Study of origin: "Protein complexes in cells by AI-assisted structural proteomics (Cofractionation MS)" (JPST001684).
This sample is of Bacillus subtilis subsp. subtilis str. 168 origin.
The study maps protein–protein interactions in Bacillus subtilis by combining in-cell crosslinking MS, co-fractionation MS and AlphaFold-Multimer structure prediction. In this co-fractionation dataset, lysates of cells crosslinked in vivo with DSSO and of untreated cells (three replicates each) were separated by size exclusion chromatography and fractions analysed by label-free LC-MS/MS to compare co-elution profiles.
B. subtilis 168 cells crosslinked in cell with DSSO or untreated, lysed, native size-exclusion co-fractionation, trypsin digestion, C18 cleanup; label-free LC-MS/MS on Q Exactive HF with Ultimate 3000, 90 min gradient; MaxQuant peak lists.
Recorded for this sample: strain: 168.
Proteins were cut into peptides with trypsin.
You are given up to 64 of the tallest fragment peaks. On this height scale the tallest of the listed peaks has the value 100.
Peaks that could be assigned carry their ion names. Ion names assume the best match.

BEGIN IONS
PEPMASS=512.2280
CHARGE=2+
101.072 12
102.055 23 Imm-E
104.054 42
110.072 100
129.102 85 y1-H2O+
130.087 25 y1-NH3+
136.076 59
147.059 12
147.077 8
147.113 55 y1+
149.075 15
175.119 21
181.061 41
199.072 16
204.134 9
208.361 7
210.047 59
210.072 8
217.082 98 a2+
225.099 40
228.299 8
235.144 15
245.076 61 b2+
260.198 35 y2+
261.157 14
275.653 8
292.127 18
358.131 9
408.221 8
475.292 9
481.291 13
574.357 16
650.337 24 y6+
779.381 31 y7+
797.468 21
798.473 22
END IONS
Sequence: DEESTSDLK
Chance of being right: 98%
Alternative assignments: none
Modified residues: none
Formula: C40H66N10O21
Calculated mass: 1022.4404 Da
Mass error: +1.0 ppm
Explained intensity: 42%
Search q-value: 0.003
Protein's organism: Bacillus subtilis
Observed mass: 1022.441 Da